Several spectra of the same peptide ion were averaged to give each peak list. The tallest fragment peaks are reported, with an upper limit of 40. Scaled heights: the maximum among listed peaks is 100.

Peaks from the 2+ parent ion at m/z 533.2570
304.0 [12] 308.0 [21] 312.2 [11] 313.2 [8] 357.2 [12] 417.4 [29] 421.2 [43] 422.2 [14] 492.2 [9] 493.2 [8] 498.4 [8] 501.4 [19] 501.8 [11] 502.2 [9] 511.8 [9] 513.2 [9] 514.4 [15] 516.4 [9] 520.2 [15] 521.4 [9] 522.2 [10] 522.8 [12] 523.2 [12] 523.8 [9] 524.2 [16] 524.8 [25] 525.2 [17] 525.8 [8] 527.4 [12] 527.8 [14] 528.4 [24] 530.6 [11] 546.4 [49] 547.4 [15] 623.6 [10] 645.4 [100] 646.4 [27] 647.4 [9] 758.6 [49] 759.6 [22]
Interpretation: M(ox)C(cam)LVEIER
Probability: 0.99
Modified residues: oxidation on M1 and carbamidomethylation on C2 | Explained intensity: 56% | Residues the ladder does not order: M1-C2, E7-R8
Labelled peaks: 645.4 is y5, 546.4 is y4, 758.6 is y6, 421.2 is b3, 417.4 is y3, 646.4 is y5 13C, 759.6 is y6 13C, 308.0 is b2, 524.2 is parent-H2O^2, 520.2 is b4, 547.4 is y4 13C, 422.2 is b3 13C, 304.0 is y2

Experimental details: Material from Danio rerio was analysed. Fragmentation by CID. MS2 resolution: low (0.5 m/z tolerance).